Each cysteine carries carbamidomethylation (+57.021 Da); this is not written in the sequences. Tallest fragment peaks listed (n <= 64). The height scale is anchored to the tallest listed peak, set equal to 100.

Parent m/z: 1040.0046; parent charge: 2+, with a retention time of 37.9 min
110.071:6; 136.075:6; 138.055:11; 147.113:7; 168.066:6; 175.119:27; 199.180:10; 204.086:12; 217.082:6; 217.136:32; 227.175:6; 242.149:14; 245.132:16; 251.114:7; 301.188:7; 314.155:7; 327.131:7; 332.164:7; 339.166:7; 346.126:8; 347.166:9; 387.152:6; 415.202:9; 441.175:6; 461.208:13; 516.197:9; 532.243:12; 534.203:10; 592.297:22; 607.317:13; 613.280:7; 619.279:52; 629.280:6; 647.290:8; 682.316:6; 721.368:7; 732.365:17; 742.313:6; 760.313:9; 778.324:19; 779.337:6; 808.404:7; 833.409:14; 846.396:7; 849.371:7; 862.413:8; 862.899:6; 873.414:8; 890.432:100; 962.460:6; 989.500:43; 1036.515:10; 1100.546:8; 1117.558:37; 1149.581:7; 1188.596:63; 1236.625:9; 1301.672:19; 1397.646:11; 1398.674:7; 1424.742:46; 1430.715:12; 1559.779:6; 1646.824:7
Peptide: MISTSEEIAQVGTISANGDR
Estimated probability: 99%
PTMs: none
Molecular formula: C84H143N25O34S
Monoisotopic mass: 2077.9950 Da
Precursor neutral mass: 2077.995 Da
Residues whose order the peaks leave open: M1-I2, G18-D19
Ion assignments: {"175.119": "y1", "347.166": "y3", "461.208": "y4", "532.243": "y5", "619.279": "y6", "732.365": "y7", "833.409": "y8", "890.432": "y9", "989.500": "y10", "1117.558": "y11", "1188.596": "y12", "1301.672": "y13", "1430.715": "y14", "1559.779": "y15", "1646.824": "y16", "245.132": "b2", "332.164": "b3", "778.324": "b7", "962.460": "b9", "1100.546": "y11-NH3", "314.155": "b3-H2O", "415.202": "b4-H2O", "760.313": "b7-H2O", "873.414": "b8-H2O", "217.136": "a2", "217.082": "internal-SE", "346.126": "internal-SEE"}

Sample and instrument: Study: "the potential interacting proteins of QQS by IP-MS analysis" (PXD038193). The sample derives from Arabidopsis thaliana. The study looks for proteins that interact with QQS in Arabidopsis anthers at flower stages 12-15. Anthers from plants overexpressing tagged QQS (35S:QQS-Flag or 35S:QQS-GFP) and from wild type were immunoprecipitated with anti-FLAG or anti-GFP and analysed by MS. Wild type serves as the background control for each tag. Experimental condition: material: anthers; time: flower stage 12-15; genotype: wild type; extract: anti-FLAG immunoprecipitation. Protein digestion was performed with trypsin. Instrument: LTQ; fragmentation: HCD.